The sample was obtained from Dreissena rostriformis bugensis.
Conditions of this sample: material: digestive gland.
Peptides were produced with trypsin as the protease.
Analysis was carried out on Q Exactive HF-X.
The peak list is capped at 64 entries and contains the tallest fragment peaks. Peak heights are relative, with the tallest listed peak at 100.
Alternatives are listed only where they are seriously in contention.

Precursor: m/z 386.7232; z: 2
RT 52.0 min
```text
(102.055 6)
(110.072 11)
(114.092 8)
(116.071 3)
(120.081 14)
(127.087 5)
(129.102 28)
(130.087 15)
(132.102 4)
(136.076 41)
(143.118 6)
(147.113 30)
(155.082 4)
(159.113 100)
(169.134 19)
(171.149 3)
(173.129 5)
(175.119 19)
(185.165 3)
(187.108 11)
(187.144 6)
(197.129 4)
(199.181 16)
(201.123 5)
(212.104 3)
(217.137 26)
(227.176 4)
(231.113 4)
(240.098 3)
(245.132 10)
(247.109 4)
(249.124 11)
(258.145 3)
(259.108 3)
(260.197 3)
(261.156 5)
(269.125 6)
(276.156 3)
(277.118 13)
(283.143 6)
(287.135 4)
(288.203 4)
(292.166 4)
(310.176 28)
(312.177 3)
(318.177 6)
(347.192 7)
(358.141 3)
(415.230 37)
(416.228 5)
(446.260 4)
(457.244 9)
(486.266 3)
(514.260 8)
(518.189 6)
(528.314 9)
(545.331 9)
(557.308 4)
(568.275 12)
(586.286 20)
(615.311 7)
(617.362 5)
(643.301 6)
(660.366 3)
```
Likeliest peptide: IMIPGNK 0.99
PTMs: none | Monoisotopic mass: 771.4313 Da | Precursor error: +0.7 ppm | Share of listed intensity explained: 25% | Cleavages seen: 5 of 6 | Measured neutral mass: 771.432 Da | Termini: one end was not made by the enzyme
Fragment ions: 147.113 [y1 +K]; 261.156 [y2 +N]; 318.177 [y3 +G]; 415.230 [y4 +P]; 528.314 [y5 +I]; 245.132 [b2 +IM]; 129.102 [y1-H2O]; 130.087 [y1-NH3]; 217.137 [a2]; 269.125 [int. PGN]